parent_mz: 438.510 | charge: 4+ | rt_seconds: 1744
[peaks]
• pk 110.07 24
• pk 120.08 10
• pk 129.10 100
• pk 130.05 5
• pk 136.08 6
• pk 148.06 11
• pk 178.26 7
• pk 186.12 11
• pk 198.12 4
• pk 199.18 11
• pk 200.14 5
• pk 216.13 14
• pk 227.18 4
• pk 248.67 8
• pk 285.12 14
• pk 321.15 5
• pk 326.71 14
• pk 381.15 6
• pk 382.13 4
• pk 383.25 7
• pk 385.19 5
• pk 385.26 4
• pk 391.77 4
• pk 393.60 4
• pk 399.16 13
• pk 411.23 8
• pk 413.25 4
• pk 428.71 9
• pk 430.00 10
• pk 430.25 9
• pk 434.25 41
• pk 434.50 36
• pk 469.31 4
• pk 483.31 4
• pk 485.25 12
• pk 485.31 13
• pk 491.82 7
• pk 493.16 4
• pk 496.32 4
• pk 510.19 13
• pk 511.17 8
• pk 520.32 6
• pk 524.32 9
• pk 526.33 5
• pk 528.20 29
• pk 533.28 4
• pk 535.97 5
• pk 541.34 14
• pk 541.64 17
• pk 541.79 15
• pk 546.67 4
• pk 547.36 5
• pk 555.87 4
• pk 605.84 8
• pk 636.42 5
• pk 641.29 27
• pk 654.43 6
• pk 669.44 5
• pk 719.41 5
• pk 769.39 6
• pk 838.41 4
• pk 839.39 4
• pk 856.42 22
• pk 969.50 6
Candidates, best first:
1. KGKNIKIISKIENHE, probability 99%
Chemical formula: C77H135N23O23
Bond coverage: 13 of 14
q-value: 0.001
Protein's organism: Homo sapiens
Assignments: 110.07 is immonium H, 130.05 is y1-H2O, 148.06 is y1, 186.12 is b2, 198.12 is SK-H2O internal, 199.18 is II-CO internal, 216.13 is SK internal, 227.18 is II internal, 285.12 is y2, 321.15 is y5(2+), 326.71 is b6-NH3(2+), 381.15 is y3-H2O, 382.13 is y3-NH3, 383.25 is b7-NH3(2+), 385.19 is y6(2+), 391.77 is b7(2+), 399.16 is y3, 411.23 is b4-NH3, 413.25 is GKNI internal, 428.71 is y7(2+), 434.25 is parent-NH3(4+), 434.50 is parent-NH3(4+) 13C, 469.31 is NIKI internal, 483.31 is b9-NH3(2+), 485.25 is y8(2+), 491.82 is b9(2+), 510.19 is y4-H2O, 511.17 is y4-NH3, 524.32 is b5-NH3, 528.20 is y4, 533.28 is y9-NH3(2+), 541.34 is b5, 541.64 is y14(3+), 541.79 is y9(2+), 547.36 is b10-NH3(2+), 555.87 is b10(2+), 605.84 is y10(2+), 641.29 is y5, 669.44 is b6, 719.41 is y12(2+), 769.39 is y6, 838.41 is y7-H2O, 839.39 is y7-NH3, 856.42 is y7, 969.50 is y8

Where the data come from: Species sampled: Homo sapiens. No protease was used to prepare these peptides. Instrument: Orbitrap Fusion Lumos (fragmentation by HCD).